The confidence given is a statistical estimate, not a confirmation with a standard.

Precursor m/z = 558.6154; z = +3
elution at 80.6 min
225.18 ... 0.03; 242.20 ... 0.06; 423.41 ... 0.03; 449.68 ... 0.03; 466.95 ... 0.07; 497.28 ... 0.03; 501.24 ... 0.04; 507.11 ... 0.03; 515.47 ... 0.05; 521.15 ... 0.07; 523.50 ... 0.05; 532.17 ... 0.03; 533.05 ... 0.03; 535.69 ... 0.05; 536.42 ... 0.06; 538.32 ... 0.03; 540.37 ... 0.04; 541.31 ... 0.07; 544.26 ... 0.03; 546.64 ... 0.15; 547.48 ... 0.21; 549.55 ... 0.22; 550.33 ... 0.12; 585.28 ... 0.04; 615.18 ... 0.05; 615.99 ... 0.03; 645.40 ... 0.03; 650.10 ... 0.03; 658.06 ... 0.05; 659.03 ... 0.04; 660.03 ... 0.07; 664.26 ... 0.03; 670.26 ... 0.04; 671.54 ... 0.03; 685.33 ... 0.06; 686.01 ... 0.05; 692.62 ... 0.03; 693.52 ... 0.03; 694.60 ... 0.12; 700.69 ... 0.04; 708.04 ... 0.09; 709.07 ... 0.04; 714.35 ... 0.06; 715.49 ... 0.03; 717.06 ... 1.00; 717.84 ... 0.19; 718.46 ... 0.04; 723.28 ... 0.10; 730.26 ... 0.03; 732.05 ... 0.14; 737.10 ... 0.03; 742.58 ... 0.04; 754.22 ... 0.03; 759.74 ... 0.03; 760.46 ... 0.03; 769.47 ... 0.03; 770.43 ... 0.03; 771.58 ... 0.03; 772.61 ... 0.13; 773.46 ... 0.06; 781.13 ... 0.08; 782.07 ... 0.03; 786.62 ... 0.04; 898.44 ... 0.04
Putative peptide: LQNC[Carbamidomethyl]FIEVDHLSAK, 0.99
Elemental formula: C73H116N20O23S | Calculated mass: 1672.8243 Da | Share of listed intensity explained: 29% | Backbone bonds with an ion: 5 of 13 | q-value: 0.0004 | Protein: Cystic fibrosis transmembrane conductance regulator (A0A8W8IQ92) | Residues: 407-420 | Species: Magallana gigas | Measured neutral mass: 1672.824 Da | Order taken from the database: N3-I6, D9-K14
Labelled peaks:
m/z 242.20: b2
m/z 670.26: y6
m/z 708.04: y12-H2O^2+
m/z 717.06: y12^2+
m/z 769.47: y7
m/z 781.13: y13^2+
m/z 898.44: y8

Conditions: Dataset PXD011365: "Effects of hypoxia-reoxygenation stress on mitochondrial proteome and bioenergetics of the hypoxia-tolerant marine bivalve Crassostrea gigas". The sample was sourced from Magallana gigas. Sample details: material: gill mitochondria; extract: phosphoprotein-enriched mitochondrial proteins. The proteins were cleaved with trypsin. Which fragmentation method? CID. The fragment scans are low resolution (about ±0.5 m/z).